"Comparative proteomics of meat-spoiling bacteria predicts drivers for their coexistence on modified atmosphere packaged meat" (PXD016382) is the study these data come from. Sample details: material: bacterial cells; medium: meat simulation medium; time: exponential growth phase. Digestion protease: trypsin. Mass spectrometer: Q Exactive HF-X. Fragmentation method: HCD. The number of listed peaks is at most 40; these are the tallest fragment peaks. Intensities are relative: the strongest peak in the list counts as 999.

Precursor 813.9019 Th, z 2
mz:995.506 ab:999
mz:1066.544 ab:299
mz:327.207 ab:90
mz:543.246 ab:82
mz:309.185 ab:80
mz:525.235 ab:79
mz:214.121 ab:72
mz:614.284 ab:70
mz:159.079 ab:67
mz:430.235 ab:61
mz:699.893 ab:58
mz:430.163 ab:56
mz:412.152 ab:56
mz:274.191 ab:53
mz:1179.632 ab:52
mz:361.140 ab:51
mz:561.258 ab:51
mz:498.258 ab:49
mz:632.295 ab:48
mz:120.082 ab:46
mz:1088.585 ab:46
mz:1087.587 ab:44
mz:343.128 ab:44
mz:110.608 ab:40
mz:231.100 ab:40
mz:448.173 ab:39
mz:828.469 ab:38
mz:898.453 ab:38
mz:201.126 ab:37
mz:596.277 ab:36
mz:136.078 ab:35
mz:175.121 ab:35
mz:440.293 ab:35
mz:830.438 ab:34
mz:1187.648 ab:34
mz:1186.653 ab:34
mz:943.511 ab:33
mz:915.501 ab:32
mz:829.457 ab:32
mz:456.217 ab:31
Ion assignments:
- y1, 175.121
- y2, 274.191
- y8, 898.453
- y9, 995.506
- y9++, 498.258
- y10, 1066.544
- y11, 1179.632
- b2, 159.079
- b4, 361.140
- b5, 448.173
- b6, 561.258
- b7, 632.295
- b4-H2O, 343.128
- b5-H2O, 430.163
- b6-H2O, 543.246
- b7-H2O, 614.284
- internal SL, 201.126
- F immonium, 120.082
- Y immonium, 136.078
Suggested sequence: SASDSLAPGGFYAEVR
Conf.: near certain
Mods: none; Elemental formula: C71H107N19O25; Monoisotopic mass: 1625.7686 Da; Explained intensity: 68%; Cleavages seen: 8 of 15; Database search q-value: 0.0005; From protein: CamS family sex pheromone protein (KII88_06950, A0AB35G0G3); Precursor neutral mass: 1625.789 Da; Specificity: one end was not made by the enzyme; Order not fixed by the main ion series: S1-A2, S3-D4, G9-E14